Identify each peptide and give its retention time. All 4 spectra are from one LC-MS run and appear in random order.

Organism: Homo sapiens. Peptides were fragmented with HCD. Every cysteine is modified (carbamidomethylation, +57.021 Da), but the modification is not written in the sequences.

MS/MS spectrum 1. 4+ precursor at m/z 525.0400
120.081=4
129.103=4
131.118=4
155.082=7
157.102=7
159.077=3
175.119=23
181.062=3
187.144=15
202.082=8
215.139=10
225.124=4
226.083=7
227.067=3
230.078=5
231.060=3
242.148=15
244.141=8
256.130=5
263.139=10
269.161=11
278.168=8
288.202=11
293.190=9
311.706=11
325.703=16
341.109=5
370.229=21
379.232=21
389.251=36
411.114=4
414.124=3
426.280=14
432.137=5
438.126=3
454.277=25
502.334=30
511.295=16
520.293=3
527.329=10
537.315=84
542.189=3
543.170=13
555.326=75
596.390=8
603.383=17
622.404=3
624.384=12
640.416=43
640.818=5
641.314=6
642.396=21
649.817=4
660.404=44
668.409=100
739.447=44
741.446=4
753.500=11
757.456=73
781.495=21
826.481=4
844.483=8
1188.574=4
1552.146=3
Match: RSPLTILQDDNSPGTLTLR
Assignment confidence: 99%
Interpreted peaks: 175.12 (y1 +R), 288.20 (y2 +L), 389.25 (y3 +T), 502.33 (y4 +L), 603.38 (y5 +T), 660.40 (y6 +G), 757.46 (y7 +P), 379.23 (y7++), 844.48 (y8 +S), 244.14 (b2 +RS), 454.28 (b4 +PL), 555.33 (b5 +T), 278.17 (b5++), 668.41 (b6 +I), 781.50 (b7 +L), 293.19 (y5-H2O++), 642.40 (y6-H2O), 739.45 (y7-H2O), 370.23 (y7-H2O++), 826.48 (y8-H2O), 649.82 (y12-H2O++), 537.32 (b5-H2O), 269.16 (b5-H2O++), 325.70 (b6-H2O++), 426.28 (a4), 527.33 (a5), 640.42 (a6), 753.50 (a7), 155.08 (PG internal), 159.08 (GT internal), 187.14 (LT-CO internal), 202.08 (NS internal), 215.14 (LT internal), 230.08 (DN internal), 231.06 (DD internal), 242.15 (LQ internal), 256.13 (PGT internal), 432.14 (DDNS internal)
Retention time: 49.5 min

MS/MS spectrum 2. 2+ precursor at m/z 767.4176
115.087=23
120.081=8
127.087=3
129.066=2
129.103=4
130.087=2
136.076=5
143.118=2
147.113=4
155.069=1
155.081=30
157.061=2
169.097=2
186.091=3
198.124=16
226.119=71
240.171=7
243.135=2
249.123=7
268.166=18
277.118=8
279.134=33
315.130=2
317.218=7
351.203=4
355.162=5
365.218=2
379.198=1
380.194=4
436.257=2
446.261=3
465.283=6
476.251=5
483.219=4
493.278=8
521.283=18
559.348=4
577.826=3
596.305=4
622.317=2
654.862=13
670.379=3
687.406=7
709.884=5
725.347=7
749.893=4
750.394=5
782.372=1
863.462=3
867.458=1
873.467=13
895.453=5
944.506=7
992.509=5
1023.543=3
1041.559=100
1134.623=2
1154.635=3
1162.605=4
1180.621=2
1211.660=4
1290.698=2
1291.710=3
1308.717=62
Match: PQPGLPAGEQLEGLK
Assignment confidence: 99%
Interpreted peaks: 147.11 (y1 +K), 317.22 (y3 +GL), 446.26 (y4 +E), 559.35 (y5 +L), 687.41 (y6 +Q), 873.47 (y8 +GE), 944.51 (y9 +A), 1041.56 (y10 +P), 521.28 (y10++), 1154.64 (y11 +L), 577.83 (y11++), 1211.66 (y12 +G), 1308.72 (y13 +P), 654.86 (y13++), 226.12 (b2 +PQ), 380.19 (b4 +PG), 493.28 (b5 +L), 129.10 (y1-H2O), 130.09 (y1-NH3), 670.38 (y6-NH3), 1023.54 (y10-H2O), 1290.70 (y13-H2O), 709.88 (y14-H2O++), 476.25 (b5-NH3), 198.12 (a2), 465.28 (a5), 127.09 (PG-CO internal), 129.07 (AG internal), 155.08 (PG internal), 169.10 (PA internal), 243.14 (LE internal), 268.17 (PGL internal), 315.13 (GEQ internal), 355.16 (PAGE internal), 365.22 (PGLP internal), 436.26 (PGLPA internal), 483.22 (PAGEQ internal), 596.31 (PAGEQL internal), 1291.71 (y13-H2O iso1)
Retention time: 43.6 min

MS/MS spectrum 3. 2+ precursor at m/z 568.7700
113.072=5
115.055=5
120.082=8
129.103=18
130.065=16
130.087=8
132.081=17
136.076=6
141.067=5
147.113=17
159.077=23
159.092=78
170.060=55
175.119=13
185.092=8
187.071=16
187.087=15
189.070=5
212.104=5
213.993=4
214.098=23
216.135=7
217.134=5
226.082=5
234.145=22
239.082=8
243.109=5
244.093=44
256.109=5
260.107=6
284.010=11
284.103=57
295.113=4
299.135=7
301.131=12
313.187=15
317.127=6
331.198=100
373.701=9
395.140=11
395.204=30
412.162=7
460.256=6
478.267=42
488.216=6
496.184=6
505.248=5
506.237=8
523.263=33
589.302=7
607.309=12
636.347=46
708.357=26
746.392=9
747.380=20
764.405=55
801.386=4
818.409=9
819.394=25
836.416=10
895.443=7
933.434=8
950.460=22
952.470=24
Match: WNQTEFPSK
Assignment confidence: 90%
Interpreted peaks: 147.11 (y1 +K), 234.15 (y2 +S), 331.20 (y3 +P), 478.27 (y4 +F), 607.31 (y5 +E), 708.36 (y6 +T), 836.42 (y7 +Q), 950.46 (y8 +N), 301.13 (b2 +WN), 129.10 (y1-H2O), 130.09 (y1-NH3), 216.14 (y2-H2O), 313.19 (y3-H2O), 460.26 (y4-H2O), 589.30 (y5-H2O), 818.41 (y7-H2O), 819.39 (y7-NH3), 933.43 (y8-NH3), 284.10 (b2-NH3), 412.16 (b3-NH3), 185.09 (PS internal), 243.11 (NQ internal), 120.08 (immonium F), 159.09 (immonium W)
Retention time: 36.6 min

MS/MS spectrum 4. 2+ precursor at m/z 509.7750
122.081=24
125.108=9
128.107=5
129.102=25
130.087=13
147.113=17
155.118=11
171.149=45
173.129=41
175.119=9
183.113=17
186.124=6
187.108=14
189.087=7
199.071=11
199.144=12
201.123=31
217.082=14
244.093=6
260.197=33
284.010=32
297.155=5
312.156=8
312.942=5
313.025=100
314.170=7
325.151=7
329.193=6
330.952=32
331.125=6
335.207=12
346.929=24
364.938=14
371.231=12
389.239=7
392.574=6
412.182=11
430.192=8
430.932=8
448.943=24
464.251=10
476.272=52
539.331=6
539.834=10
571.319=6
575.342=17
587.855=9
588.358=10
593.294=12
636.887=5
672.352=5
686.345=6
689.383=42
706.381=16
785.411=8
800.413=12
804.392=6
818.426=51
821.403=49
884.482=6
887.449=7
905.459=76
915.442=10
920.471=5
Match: LSENVSELK
Assignment confidence: 99%
Interpreted peaks: 147.11 (y1 +K), 260.20 (y2 +L), 389.24 (y3 +E), 476.27 (y4 +S), 575.34 (y5 +V), 689.38 (y6 +N), 818.43 (y7 +E), 905.46 (y8 +S), 201.12 (b2 +LS), 129.10 (y1-H2O), 130.09 (y1-NH3), 371.23 (y3-H2O), 672.35 (y6-NH3), 800.41 (y7-H2O), 887.45 (y8-H2O), 183.11 (b2-H2O), 312.16 (b3-H2O), 173.13 (a2), 331.13 (SEN internal), 430.19 (SENV internal)
Retention time: 34.9 min